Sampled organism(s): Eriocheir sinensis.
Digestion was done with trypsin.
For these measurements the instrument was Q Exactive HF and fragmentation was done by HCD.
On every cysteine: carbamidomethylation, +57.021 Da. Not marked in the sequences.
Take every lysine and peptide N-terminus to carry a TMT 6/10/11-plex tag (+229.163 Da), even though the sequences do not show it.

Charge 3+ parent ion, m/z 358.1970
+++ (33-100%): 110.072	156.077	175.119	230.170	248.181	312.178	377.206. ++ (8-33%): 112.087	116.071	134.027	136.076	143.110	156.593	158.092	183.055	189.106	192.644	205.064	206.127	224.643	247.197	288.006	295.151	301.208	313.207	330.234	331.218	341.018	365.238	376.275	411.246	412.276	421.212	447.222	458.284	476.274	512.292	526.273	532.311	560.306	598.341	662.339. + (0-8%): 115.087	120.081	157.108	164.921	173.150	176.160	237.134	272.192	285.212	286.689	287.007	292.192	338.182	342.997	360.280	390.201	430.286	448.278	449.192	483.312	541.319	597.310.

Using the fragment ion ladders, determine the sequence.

The 3+ precursor ion, m/z 358.1970, has neutral mass 1071.569 Da.

y series, read from the C-terminus, starting from water plus a proton (19.018):
y1 175.119: +156.101 = R
y2 312.178: +137.059 = H
y3 411.246: +99.068 = V
y4 526.273: +115.027 = D
y5 597.310: +71.037 = A
Gap from the last y ion to MH+: 475.27 = a mass that would fit M(+15.99) + V, after taking off the terminal +229.16

b ladder (N-terminus first), start = proton (1.007):
b1 377.206: +376.199 = M(+15.99) with the terminal +229.16
b2 476.274: +99.068 = V
b 662.339: +186.065 = a mass that would fit W, or A + D, or E + G
Gap between the last b ion and the whole peptide (MH+, less water): 392.23 = a gap (residues unknown)

Answer: the peptide is M[Oxidation]VADVHR, with calculated mass 1071.570 Da.

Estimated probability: 0.99
Assigned peaks: 175.119 (y(1)), 312.178 (y(2)), 156.593 (y(2)²⁺), 411.246 (y(3)), 206.127 (y(3)²⁺), 526.273 (y(4)), 597.310 (y(5)), 377.206 (b(1)), 476.274 (b(2)), 662.339 (b(4)), 157.108 (y(1)-H2O), 158.092 (y(1)-NH3), 295.151 (y(2)-NH3), 412.276 (b(2)-CH4SO), 483.312 (b(3)-CH4SO), 598.341 (b(4)-CH4SO), 448.278 (a(2)), 110.072 (H immonium), 112.087 (R-NH3 immonium), 230.170 (intact tag)